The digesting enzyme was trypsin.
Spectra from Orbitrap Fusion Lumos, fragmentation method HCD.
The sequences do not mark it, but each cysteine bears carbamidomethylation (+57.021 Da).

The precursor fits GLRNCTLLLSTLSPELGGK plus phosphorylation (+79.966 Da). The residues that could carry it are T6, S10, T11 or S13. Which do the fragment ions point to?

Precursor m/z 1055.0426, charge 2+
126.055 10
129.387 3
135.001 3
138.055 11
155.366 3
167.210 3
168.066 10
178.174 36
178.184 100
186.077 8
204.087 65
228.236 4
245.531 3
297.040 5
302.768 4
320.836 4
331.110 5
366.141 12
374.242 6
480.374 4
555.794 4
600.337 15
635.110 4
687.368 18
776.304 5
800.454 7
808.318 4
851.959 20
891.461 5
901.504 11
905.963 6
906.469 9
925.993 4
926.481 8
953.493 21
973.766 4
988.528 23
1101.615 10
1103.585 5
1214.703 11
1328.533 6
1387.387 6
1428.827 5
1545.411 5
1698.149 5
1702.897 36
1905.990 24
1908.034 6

The modified site is T6, giving GLRNCT[Phospho]LLLSTLSPELGGK. T6, not S10, is consistent with y10 at 988.528, y11 at 1101.615 and y12 at 1214.703. A fit to y9 at 901.504, y10 at 988.528 and y12 at 1214.703 is obtained with T6 and not with T11. The site that agrees with y7 at 687.368, y10 at 988.528 and y12 at 1214.703 is T6 and not S13.

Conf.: near certain
Assigned peaks: 374.242 = y4, 600.337 = y6, 687.368 = y7, 800.454 = y8, 901.504 = y9, 953.493 = b17^2, 988.528 = y10, 1101.615 = y11, 1214.703 = y12